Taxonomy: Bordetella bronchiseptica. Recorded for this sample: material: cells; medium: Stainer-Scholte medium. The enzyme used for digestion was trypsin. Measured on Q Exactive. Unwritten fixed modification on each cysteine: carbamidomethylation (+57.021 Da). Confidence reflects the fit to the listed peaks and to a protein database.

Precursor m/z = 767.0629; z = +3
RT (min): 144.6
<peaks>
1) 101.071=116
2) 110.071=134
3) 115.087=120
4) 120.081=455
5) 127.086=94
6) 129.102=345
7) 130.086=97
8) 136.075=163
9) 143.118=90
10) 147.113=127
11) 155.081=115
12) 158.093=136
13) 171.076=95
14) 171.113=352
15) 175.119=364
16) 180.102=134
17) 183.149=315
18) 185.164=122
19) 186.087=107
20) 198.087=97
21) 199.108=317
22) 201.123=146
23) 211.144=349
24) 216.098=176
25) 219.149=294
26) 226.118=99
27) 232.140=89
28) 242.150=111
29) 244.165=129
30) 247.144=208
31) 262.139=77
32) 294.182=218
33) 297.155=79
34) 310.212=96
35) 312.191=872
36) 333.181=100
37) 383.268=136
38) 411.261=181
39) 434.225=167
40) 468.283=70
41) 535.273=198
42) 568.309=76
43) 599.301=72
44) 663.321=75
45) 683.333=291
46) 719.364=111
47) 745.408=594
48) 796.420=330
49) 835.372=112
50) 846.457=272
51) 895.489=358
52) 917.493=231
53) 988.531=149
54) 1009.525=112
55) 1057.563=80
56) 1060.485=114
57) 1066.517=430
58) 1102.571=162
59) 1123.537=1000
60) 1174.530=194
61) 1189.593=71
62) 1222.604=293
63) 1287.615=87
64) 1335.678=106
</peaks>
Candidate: KAD[Dehydrated]GTLDIVNTSNAATPLTTADK (confidence 0.65); KADGTLD[Dehydrated]IVNTSNAATPLTTADK (confidence 0.15); something unlisted (confidence 0.20)
Neutral mass: 2298.167 Da
Assignments (best match): y1-H2O = 129.102 | y1-NH3 = 130.086 | y1 = 147.113 | y2 = 262.139 | int TPL-H2O = 294.182 | b3 = 297.155 | int TPL = 312.191 | y3 = 333.181 | y4 = 434.225 | y5 = 535.273 | b6 = 568.309 | int PLTTAD = 599.301 | b7 = 683.333 | y7 = 745.408 | b8 = 796.420 | y8 = 846.457 | b9 = 895.489 | y9 = 917.493 | y10 = 988.531 | b10 = 1009.525 | y11 = 1102.571